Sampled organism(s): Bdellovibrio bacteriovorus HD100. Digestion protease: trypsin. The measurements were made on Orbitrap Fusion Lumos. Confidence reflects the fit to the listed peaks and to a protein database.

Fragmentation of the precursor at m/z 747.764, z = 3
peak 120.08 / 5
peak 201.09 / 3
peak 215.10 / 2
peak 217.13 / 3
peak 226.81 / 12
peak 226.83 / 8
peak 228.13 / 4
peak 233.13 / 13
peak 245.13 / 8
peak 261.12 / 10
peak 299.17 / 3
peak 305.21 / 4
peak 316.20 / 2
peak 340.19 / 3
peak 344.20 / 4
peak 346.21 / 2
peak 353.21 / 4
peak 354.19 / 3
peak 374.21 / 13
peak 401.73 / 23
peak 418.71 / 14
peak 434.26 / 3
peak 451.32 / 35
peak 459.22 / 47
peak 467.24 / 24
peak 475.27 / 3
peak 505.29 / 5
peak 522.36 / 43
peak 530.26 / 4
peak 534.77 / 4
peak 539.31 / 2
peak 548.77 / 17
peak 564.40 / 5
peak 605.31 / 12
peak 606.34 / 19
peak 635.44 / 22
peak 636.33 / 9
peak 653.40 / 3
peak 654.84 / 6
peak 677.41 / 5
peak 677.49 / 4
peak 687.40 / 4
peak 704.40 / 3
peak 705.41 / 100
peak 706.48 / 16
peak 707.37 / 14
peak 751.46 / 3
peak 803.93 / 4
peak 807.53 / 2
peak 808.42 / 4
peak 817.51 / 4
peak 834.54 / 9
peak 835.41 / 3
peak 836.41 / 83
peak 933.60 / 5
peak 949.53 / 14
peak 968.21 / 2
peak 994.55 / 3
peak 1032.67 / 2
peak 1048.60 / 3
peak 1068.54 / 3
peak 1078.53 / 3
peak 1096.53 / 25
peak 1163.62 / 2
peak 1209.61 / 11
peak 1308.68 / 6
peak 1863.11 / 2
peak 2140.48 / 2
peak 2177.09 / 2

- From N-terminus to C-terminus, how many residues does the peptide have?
  Residue count: 15.

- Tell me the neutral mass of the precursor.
  From (m/z − 1.00728) × 3 we get 2240.270 Da.

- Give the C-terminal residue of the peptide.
  Lysine, written K.

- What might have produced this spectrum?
  * (+304.21)-EAMAEPYLVVQALAK(+304.21) (confidence 99%)

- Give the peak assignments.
  internal VQA (299.17); cleaved tag (305.21); internal PYL (374.21); b1 (434.26); y1 (451.32); b2 (505.29); y2 (522.36); y3 (635.44); b3 (636.33); y4 (706.48); b4 (707.37); a5 (808.42); y5-NH3 (817.51); y5 (834.54); b5 (836.41); y6 (933.60); y7 (1032.67); a7 (1068.54); b7-H2O (1078.53); b7 (1096.53); b8 (1209.61); b9 (1308.68)

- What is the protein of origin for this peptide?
  D-amino acid dehydrogenase (dadA, Q6MQY0), residues 195 to 209.

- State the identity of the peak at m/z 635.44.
  Ion: y3. m/z: 635.44. Corresponds to the last 3 residues (LAK), charge 1+.